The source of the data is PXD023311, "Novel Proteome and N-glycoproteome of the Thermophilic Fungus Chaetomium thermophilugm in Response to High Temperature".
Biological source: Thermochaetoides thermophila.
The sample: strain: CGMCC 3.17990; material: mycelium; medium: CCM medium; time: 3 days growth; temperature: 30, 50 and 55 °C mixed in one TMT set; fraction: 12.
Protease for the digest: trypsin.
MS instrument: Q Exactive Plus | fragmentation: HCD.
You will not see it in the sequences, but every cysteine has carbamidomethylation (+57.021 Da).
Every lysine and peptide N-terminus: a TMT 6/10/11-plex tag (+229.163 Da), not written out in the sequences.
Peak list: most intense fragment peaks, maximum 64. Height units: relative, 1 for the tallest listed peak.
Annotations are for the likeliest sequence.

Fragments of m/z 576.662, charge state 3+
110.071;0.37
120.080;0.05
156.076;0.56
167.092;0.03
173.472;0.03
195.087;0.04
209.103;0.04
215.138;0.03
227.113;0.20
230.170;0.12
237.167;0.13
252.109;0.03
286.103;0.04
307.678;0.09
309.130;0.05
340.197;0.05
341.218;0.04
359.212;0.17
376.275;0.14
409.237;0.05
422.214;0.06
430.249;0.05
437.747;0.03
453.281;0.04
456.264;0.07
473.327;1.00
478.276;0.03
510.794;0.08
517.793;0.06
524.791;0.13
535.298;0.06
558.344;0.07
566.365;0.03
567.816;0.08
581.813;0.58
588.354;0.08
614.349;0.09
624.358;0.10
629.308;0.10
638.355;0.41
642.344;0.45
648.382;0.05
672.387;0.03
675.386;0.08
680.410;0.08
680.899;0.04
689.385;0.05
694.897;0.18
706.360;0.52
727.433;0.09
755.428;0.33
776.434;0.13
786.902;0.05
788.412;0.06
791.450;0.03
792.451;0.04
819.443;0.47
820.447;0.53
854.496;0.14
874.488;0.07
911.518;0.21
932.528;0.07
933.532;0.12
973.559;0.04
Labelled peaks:
y1: 156.076
y2: 227.113
y3: 340.197
y4: 453.281
y5: 566.365
y6: 680.410
y7^2: 409.237
y8: 874.488
y8^2: 437.747
y9: 973.559
b1: 359.212
b2: 456.264
b3: 642.344
b4: 755.428
b5: 854.496
b6: 911.518
b7^2: 524.791
b8^2: 581.813
b9^2: 638.355
b10^2: 694.897
y2-H2O: 209.103
a3: 614.349
a4: 727.433
internal GH-CO: 167.092
internal GH: 195.087
internal HN: 252.109
internal GHN: 309.130
internal NIL: 341.218
internal GHNI: 422.214
internal HNIL: 478.276
H immonium: 110.071
whole tag: 230.170
Ranked matches:
- EPWIVGHNILIAH: 99%
Formula: C79[13C]4H127N20[15N]O19
Monoisotopic mass: 1726.9722 Da
Explained intensity: 52%
Bonds covered: 12 of 12
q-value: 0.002
Organism: Chaetomium thermophilum
Residues whose order the peaks leave open: none